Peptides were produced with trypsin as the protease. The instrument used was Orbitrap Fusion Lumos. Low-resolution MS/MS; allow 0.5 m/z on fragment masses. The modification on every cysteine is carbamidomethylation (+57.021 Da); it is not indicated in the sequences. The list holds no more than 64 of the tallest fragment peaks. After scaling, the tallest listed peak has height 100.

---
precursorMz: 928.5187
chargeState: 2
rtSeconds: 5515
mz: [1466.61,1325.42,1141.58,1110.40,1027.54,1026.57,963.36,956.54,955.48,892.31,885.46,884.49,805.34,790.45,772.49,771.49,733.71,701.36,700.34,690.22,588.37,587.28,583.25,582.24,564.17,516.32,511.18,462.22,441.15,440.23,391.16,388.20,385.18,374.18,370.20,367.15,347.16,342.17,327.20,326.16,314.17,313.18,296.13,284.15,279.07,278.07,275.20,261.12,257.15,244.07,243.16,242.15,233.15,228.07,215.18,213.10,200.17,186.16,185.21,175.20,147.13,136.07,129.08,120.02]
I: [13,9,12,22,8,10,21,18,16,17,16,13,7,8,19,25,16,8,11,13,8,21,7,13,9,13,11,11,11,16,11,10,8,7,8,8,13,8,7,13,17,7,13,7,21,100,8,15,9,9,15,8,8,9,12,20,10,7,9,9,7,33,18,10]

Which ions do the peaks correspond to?
147.13 (y1); 275.20 (y2); 388.20 (y3); 516.32 (y4); 587.28 (y5); 700.34 (y6); 771.49 (y7); 884.49 (y8); 955.48 (y9); 1026.57 (y10); 790.45 (y15++); 278.07 (b2); 391.16 (b3); 129.08 (y1-H2O); 257.15 (y2-H2O); 370.20 (y3-H2O); 261.12 (b2-NH3); 374.18 (b3-NH3); 588.37 (y5 13C); 1027.54 (y10 13C)

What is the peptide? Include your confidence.
YNLPDLNAAIALAQLQK
How sure: 0.99

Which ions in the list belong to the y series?
y1, y2, y3, y4, y5, y6, y7, y8, y9, y10 and y15.

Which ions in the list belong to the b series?
b2 and b3.

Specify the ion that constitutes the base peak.
m/z: 278.07 | Ion: b2 | Description: the first 2 residues (YN), charge 1+

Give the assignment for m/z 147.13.
The m/z 147.13 peak is y1, meaning the last residue (K), charge 1+.